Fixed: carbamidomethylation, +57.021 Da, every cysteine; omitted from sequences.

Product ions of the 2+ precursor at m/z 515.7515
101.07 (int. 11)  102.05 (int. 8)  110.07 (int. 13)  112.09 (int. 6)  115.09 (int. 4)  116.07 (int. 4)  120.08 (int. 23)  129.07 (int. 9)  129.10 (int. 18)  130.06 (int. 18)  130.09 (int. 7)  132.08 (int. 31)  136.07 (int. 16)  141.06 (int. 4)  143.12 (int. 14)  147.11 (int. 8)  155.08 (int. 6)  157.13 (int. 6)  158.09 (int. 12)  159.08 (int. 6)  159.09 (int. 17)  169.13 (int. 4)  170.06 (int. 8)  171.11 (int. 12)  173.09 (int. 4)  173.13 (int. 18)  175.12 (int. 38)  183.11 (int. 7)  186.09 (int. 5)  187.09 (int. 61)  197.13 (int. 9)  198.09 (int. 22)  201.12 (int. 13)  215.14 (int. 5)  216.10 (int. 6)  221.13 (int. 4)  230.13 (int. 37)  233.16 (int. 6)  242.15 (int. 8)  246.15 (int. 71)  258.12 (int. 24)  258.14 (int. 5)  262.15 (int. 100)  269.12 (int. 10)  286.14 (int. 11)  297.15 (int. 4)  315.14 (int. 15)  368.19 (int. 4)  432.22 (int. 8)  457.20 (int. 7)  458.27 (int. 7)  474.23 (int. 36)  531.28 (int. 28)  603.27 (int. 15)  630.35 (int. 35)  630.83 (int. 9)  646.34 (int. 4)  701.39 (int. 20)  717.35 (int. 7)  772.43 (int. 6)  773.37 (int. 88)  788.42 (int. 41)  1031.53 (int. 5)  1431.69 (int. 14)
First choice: AWGLEPDSR (confidence 0.98)
Modified residues: none; Mass error: +0.5 ppm; Backbone bonds with an ion: 6 of 8; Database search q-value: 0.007; Order not fixed by the main ion series: A1-W2, P6-D7
Ions assigned:
- 102.05: immonium E
- 112.09: immonium R-NH3
- 158.09: y1-NH3
- 159.09: immonium W
- 175.12: y1
- 230.13: a2
- 258.12: b2
- 262.15: y2
- 315.14: b3
- 457.20: y4-NH3
- 474.23: y4
- 603.27: y5
- 773.37: y7

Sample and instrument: Enzyme used for proteolysis: trypsin. MS/MS acquired on Q Exactive. The software merged each recognised isotope cluster into one peak at charge 1.